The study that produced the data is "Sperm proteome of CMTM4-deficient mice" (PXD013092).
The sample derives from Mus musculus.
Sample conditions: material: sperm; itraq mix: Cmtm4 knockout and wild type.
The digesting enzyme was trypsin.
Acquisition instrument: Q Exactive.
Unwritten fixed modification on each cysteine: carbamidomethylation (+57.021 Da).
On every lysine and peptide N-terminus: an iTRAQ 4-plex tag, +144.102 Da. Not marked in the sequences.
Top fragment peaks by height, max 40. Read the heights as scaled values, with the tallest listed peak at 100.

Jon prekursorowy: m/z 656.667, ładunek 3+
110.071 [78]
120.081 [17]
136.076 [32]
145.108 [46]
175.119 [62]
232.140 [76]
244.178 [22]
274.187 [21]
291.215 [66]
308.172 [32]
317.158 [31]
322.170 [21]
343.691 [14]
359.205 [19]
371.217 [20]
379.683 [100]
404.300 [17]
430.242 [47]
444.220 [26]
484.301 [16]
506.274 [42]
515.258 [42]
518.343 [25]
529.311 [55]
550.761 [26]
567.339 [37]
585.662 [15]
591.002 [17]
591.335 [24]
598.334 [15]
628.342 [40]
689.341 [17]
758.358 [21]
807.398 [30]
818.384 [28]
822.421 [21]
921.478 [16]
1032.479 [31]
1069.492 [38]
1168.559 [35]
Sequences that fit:
1) GDLVCEVDLGHLAPDGR selected as M+1 90%
Molecular formula: C80[13C]3H135N24[15N]O28S
Calculated mass: 1965.9700 Da
Share of listed intensity explained: 47%
Backbone bonds with an ion: 12 of 16
Observed mass: 1966.979 Da (M+1 peak)
Order not shown by the fragments: G1-D2, V7-D8, G10-H11, P14-D15
Ions assigned:
110.071 [78] [Imm-H]
120.081 [17] [?]
136.076 [32] [?]
145.108 [46] [cleaved tag]
175.119 [62] [y1]
232.140 [76] [y2]
244.178 [22] [?]
274.187 [21] [?]
291.215 [66] [?]
308.172 [32] [int. LGH]
317.158 [31] [b2]
322.170 [21] [?]
343.691 [14] [?]
359.205 [19] [?]
371.217 [20] [?]
379.683 [100] [?]
404.300 [17] [?]
430.242 [47] [b3]
444.220 [26] [y4]
484.301 [16] [?]
506.274 [42] [?]
515.258 [42] [y5]
518.343 [25] [?]
529.311 [55] [b4]
550.761 [26] [?]
567.339 [37] [?]
585.662 [15] [?]
591.002 [17] [?]
591.335 [24] [?]
598.334 [15] [?]
628.342 [40] [y6]
689.341 [17] [b5]
758.358 [21] [?]
807.398 [30] [?]
818.384 [28] [b6]
822.421 [21] [y8]
921.478 [16] [?]
1032.479 [31] [b8]
1069.492 [38] [?]
1168.559 [35] [?]